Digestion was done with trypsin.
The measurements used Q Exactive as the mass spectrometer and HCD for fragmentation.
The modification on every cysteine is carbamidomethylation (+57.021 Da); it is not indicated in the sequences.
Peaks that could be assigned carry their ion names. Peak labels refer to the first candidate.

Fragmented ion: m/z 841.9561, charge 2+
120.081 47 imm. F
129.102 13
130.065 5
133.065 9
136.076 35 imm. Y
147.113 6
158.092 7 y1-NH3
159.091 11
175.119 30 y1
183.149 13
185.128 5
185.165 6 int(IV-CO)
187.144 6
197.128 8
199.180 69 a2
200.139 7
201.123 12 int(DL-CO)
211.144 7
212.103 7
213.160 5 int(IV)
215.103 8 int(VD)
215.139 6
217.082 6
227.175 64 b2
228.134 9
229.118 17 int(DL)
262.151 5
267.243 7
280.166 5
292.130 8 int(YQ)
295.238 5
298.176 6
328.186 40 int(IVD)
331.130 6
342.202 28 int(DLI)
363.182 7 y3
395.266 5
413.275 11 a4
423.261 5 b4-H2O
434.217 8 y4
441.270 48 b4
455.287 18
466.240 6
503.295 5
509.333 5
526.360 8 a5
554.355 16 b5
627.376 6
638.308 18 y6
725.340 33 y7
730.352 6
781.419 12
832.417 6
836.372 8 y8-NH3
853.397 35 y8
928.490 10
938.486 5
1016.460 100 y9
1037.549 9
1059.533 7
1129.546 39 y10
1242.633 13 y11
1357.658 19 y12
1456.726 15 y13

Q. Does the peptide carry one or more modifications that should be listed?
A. No, none.

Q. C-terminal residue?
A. Residue: arginine (R).

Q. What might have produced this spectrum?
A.
- LIVDLIYQSGFAGMR [99%]